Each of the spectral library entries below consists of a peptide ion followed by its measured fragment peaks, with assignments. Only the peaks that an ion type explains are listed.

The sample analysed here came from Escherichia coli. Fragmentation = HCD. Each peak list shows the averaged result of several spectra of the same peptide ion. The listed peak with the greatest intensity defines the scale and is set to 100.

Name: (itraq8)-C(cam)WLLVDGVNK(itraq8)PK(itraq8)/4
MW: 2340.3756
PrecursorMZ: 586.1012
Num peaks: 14
133.044 17 imm. C(cam)
159.093 100 imm. W
274.690 18 y2(2+)
305.212 57 tag ion
451.319 69 y1
465.244 87 b1
548.373 92 y2
623.330 24 a2
625.907 27 y6(2+)
651.325 73 b2
683.422 26 y7(2+)
732.957 20 y8(2+)
764.409 60 b3
877.494 27 b4
Confidence: almost certain, 99%

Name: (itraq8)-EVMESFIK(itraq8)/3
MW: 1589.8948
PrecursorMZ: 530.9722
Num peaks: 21
102.056 24 imm. E
104.053 40 imm. M
207.113 14 internal SF-CO
235.108 5 internal SF
261.092 8 internal ME
305.210 13 tag ion
406.258 4 a1
434.253 67 b1
451.317 100 y1
505.328 11 a2
533.323 68 b2
564.401 36 y2
636.371 4 a3
664.363 29 b3
711.470 7 y3
765.411 4 a4
793.406 20 b4
798.501 6 y4
862.427 27 b5-H2O
880.440 16 b5
1009.494 6 b6-H2O
Confidence: almost certain, 99%